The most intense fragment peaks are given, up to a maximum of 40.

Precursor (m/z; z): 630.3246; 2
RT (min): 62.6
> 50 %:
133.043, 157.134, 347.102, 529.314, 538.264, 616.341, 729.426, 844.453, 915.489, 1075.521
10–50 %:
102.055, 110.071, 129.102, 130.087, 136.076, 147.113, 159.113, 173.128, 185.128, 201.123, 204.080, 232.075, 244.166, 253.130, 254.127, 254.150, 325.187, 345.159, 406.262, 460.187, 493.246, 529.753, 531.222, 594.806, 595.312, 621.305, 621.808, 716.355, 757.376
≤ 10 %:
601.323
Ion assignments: 133.04 is imm C(cam), 915.49 is y8, 538.26 is y9^2, 844.45 is y7, 157.13 is a2, 1075.52 is y9, 729.43 is y6, 616.34 is y5, 347.10 is int(C(cam)AD), 529.31 is y4, 345.16 is b3, 129.10 is y1-18, 147.11 is y1, 185.13 is b2, 204.08 is int(C(cam)A-28), 130.09 is y1-17, 232.08 is int(C(cam)A), 529.75 is y9-17^2, 595.31 is y10^2 isotope, 594.81 is y10^2, 531.22 is b5, 173.13 is int(LS-28), 621.81 is p-17^2, 460.19 is int(LC(cam)AD), 102.06 is imm E, 201.12 is int(LS)
Best match: ALC(cam)ADLSPREK (confident, 99%)
Elemental formula: C52H90N16O18S; Matched intensity: 86%; Backbone bonds with an ion: 8 of 10; From protein: Xaa-Pro aminopeptidase 1 (XPNPEP1, Q9NQW7); Protein's organism: Homo sapiens; Measured neutral mass: 1258.635 Da; Residues the ladder does not order: P8-E10

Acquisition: The material is from Homo sapiens. Conditions of this sample: method: Q Exactive, LC-MS/MS. Cleaved with trypsin. Fragmentation used: HCD.